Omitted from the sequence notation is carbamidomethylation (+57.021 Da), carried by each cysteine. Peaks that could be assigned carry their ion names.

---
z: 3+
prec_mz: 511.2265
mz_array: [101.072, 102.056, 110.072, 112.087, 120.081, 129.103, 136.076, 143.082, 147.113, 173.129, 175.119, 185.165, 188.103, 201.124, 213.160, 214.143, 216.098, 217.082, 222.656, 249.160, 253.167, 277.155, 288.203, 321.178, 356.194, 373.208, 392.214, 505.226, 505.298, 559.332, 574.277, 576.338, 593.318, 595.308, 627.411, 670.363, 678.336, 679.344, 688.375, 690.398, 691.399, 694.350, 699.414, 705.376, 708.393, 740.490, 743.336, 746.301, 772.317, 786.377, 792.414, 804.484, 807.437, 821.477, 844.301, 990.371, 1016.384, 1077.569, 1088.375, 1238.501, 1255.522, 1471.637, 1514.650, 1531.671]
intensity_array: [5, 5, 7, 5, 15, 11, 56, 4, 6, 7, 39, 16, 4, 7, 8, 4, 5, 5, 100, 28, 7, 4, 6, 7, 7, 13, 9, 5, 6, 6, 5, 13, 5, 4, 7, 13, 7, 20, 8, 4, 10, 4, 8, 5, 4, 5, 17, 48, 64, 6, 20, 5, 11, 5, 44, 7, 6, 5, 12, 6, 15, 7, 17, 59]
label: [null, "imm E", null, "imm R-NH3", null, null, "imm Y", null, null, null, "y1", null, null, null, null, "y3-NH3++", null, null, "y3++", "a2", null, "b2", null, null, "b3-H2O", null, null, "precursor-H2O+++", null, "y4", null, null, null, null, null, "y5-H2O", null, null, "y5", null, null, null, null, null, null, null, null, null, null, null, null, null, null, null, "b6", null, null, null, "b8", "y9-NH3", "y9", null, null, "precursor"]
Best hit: YLPWMDEDIRR plus a calcium ion in place of two protons (+37.947 Da), site not determined [high, 90%]
Source protein: Sodium stibogluconate resistance protein (Tb07.27E10.660, Q57ZF5); Residues: 363-373; Species: Trypanosoma brucei; Observed mass: 1530.658 Da

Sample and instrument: Source species: Trypanosoma brucei. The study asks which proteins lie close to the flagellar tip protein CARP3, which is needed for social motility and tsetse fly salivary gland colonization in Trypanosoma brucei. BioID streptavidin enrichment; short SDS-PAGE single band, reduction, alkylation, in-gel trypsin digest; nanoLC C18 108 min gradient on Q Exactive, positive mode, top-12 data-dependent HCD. Digest: trypsin. Source instrument: Q Exactive. Fragment peaks have been charge-reduced to 1+ wherever their charge could be determined.